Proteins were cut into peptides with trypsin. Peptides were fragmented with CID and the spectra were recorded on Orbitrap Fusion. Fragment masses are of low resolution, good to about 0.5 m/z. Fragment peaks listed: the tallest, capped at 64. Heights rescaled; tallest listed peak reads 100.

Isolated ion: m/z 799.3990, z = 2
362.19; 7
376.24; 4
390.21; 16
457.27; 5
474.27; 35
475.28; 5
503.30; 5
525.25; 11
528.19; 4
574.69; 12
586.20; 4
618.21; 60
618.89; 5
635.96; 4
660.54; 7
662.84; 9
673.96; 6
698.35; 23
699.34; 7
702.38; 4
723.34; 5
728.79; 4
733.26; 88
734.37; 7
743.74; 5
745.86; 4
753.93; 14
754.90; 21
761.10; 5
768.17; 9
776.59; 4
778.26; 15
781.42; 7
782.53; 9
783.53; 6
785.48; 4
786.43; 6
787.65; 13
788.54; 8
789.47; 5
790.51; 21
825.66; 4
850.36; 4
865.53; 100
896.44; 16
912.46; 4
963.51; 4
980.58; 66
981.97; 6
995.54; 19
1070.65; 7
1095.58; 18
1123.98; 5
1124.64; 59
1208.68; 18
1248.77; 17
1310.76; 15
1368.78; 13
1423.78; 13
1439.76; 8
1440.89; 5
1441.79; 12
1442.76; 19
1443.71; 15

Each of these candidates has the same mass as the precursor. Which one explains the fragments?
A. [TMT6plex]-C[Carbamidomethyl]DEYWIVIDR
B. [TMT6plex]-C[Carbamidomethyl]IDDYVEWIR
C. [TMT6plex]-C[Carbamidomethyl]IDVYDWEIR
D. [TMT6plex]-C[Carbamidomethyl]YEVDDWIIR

(B)

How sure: 0.99
Peak labels: 362.19: a1, 390.21: b1, 457.27: y3-NH3, 474.27: y3, 503.30: b2, 618.21: b3, 702.38: y5, 733.26: b4, 734.37: b4 isotope, 790.51: p-H2O^2+, 865.53: y6, 896.44: b5, 963.51: y7-NH3, 980.58: y7, 995.54: b6, 1095.58: y8, 1124.64: b7, 1208.68: y9, 1310.76: b8, 1423.78: b9